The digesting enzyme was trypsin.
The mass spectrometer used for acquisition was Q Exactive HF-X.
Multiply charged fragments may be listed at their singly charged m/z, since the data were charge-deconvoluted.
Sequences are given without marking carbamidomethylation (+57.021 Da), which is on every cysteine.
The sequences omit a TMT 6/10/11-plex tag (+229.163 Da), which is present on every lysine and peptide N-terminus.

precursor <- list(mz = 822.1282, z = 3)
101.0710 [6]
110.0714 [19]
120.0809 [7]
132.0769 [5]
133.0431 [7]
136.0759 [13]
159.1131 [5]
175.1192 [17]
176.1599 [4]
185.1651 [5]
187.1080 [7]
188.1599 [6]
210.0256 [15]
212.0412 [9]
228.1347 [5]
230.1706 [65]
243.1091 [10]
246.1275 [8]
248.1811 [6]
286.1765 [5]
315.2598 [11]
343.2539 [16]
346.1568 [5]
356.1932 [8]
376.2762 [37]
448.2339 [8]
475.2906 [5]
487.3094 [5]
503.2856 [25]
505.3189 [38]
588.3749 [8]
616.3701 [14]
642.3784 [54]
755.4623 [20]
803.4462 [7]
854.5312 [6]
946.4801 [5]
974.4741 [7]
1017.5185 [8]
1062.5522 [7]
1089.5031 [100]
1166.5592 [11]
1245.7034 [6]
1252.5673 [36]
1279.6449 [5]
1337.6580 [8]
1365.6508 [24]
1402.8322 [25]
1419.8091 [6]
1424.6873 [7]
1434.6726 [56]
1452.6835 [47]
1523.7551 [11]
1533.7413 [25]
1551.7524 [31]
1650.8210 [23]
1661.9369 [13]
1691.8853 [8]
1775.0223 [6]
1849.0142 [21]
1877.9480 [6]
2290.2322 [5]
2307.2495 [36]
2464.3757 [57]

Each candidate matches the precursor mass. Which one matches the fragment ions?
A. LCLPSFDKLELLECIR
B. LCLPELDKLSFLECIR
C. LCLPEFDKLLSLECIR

Option A, LCLPSFDKLELLECIR. b and y ions matched in the spectrum: 12 for A, 8 for B and 8 for C.

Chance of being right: 0.99
Fragment ions:
120.0809,immonium F
133.0431,immonium C(cam)
175.1192,y1
230.1706,whole tag
315.2598,a1
343.2539,b1
448.2339,y3
475.2906,a2
503.2856,b2
588.3749,a3
616.3701,b3
803.4462,y6
1062.5522,b7
1402.8322,y9
1419.8091,b8
1661.9369,b10
1775.0223,b11
1849.0142,y13
2464.3757,prec